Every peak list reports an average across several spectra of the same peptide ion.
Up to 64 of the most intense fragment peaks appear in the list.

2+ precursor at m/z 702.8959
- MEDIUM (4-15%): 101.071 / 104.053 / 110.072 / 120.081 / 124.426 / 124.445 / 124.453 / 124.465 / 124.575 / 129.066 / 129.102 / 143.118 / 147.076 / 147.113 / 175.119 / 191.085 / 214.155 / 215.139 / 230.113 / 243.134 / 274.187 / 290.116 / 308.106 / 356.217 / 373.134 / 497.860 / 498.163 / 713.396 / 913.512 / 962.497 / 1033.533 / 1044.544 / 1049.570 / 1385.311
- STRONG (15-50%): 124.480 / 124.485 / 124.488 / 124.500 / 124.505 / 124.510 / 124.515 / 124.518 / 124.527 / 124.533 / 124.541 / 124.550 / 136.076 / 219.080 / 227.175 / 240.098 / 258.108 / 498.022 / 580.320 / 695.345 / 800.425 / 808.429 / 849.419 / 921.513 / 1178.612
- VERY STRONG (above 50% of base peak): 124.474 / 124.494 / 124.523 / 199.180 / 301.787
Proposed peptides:
1) LIEQLLDYNRK | 99%
PTMs: none
Chemical formula: C63H105N17O19
Calculated monoisotopic mass: 1403.7773 Da
Explained intensity: 29%
Backbone bonds with an ion: 7 of 10
Taxon: Escherichia coli
Fragment matches: 147.113: y1, 580.320: y4, 695.345: y5, 808.429: y6, 921.513: y7, 1049.570: y8, 1178.612: y9, 227.175: b2, 356.217: b3, 129.102: y1-H2O, 199.180: a2, 101.071: immonium Q, 136.076: immonium Y

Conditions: The biological source of the sample is Escherichia coli. Fragmentation method: HCD.